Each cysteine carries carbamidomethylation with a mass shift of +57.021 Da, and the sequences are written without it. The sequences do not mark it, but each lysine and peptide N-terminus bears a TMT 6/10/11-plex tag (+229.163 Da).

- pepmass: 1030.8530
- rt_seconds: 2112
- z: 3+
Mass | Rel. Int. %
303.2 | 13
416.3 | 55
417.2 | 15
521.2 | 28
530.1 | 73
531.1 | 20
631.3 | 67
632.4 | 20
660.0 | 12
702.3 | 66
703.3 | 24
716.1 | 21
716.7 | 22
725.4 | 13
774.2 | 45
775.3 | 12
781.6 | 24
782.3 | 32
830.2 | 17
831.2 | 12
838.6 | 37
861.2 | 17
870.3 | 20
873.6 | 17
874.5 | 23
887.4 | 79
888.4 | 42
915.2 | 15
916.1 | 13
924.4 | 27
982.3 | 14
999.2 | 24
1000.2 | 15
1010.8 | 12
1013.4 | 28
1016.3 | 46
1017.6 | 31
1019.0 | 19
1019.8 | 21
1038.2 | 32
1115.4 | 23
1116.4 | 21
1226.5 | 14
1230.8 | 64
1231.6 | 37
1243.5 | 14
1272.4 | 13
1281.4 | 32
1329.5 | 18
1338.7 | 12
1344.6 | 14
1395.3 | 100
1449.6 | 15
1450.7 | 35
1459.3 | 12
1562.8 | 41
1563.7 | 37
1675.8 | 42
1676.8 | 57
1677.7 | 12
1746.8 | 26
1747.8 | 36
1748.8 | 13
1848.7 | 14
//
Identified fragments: 303.2 [y2 +QR] | 416.3 [y3 +L] | 530.1 [y4 +N] | 631.3 [y5 +T] | 702.3 [y6 +A] | 830.2 [y7 +Q] | 887.4 [y8 +G] | 1016.3 [y9 +E] | 1115.4 [y10 +V] | 1243.5 [y11 +Q] | 1344.6 [y12 +T] | 521.2 [b2 +MC] | 774.2 [b5 +PGV] | 861.2 [b6 +S] | 1449.6 [b12] | 725.4 [b12^2+] | 1562.8 [b13 +L] | 782.3 [b13^2+] | 1675.8 [b14 +L] | 838.6 [b14^2+] | 1746.8 [b15 +A] | 924.4 [b16^2+ +T] | 1038.2 [b18^2+ +QV] | 1230.8 [b22^2+] | 1281.4 [b23^2+ +T] | 870.3 [y8-17] | 1226.5 [y11-17] | 1013.4 [y19-18^2+] | 417.2 [y3 M+1] | 531.1 [y4 M+1] | 632.4 [y5 M+1] | 703.3 [y6 M+1] | 775.3 [b5 M+1] | 888.4 [y8 M+1] | 1563.7 [b13 M+1]
Shortlist:
* MCPGVSGEDSSLLLATQVEGQATNLQR	0.99
Modified residues: only the fixed ones | Molecular formula: C125[13C]4H217N36[15N]O46S2 | Monoisotopic mass: 3089.5324 Da | Mass error: +1.5 ppm | Bond coverage: 17 of 26 | Protein match: Junction plakoglobin (JUP, P14923) | Taxon: Homo sapiens | Cleavage: one end was not made by the enzyme

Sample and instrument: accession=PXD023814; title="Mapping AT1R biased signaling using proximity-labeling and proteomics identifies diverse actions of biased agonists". Sample: Homo sapiens. Sample conditions: material: cells (streptavidin-enriched proximity-labeled proteins); genotype: doxycycline-inducible AT1R-APEX overexpression; extract: biotin-streptavidin enrichment; method: TMT multiplexed labeling, Orbitrap. Proteolysis was carried out with trypsin. The peptide ions were fragmented by CID. Low-resolution MS/MS; allow 0.5 m/z on fragment masses.